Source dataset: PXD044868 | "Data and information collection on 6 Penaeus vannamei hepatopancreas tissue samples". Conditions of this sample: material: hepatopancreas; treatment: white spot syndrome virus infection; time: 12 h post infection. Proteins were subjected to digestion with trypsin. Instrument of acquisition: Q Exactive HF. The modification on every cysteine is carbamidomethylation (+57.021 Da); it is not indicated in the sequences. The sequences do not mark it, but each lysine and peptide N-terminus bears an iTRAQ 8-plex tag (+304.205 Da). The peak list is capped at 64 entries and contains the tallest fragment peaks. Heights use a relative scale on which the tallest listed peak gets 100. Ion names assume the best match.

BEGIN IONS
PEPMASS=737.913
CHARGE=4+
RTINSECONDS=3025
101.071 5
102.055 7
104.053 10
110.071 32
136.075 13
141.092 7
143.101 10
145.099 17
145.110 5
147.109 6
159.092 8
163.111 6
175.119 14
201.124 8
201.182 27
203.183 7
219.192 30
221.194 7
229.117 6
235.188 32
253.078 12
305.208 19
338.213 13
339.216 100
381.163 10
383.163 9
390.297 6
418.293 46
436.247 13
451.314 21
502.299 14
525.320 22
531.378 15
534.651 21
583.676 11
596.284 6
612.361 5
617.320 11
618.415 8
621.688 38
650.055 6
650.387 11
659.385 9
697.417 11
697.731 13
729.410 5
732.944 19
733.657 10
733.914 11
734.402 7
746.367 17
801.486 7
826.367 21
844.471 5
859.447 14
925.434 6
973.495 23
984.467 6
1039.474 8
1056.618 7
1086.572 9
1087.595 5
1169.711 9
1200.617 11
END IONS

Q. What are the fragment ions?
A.
175.119 → y1
502.299 → y4
617.320 → y5
746.367 → y6
859.447 → y7
973.495 → y8
1086.572 → y9
1200.617 → y10
418.293 → b1
531.378 → b2
618.415 → b3
732.944 → b8²⁺
801.486 → b9²⁺
534.651 → b9³⁺
583.676 → b10³⁺
621.688 → b11³⁺
659.385 → b12³⁺
390.297 → a1
733.657 → precursor-NH3⁴⁺
102.055 → immonium E
110.071 → immonium H
733.914 → precursor-NH3⁴⁺+i

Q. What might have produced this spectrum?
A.
1. LLSIGEKDHFNINLEDEVVR, 99%